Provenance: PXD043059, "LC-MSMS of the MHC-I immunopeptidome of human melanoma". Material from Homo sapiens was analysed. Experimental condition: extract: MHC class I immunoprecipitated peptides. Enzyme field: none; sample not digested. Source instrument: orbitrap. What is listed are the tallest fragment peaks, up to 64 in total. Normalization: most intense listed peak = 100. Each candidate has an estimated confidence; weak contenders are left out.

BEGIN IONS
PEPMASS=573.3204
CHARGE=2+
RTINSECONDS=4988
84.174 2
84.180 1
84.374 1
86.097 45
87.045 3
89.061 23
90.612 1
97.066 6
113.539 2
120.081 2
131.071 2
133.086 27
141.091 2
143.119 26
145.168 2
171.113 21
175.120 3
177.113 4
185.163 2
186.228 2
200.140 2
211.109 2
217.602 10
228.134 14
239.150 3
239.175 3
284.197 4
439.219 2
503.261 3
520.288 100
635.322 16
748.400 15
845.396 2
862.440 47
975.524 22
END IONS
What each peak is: y1 = 175.120; y4 = 520.288; y5 = 635.322; y6 = 748.400; y7 = 862.440; y8 = 975.524; b2 = 171.113; b3 = 284.197; y4-NH3 = 503.261; a2 = 143.119; int. IN-CO = 200.140; int. IN = 228.134; imm L/I = 86.097; imm F = 120.081
Possible sequences:
1. AVINLDPFTR (near certain)
Calculated monoisotopic mass: 1144.6241 Da | From protein: Intermembrane lipid transfer protein VPS13D (VPS13D, Q5THJ4) | Protein's organism: Homo sapiens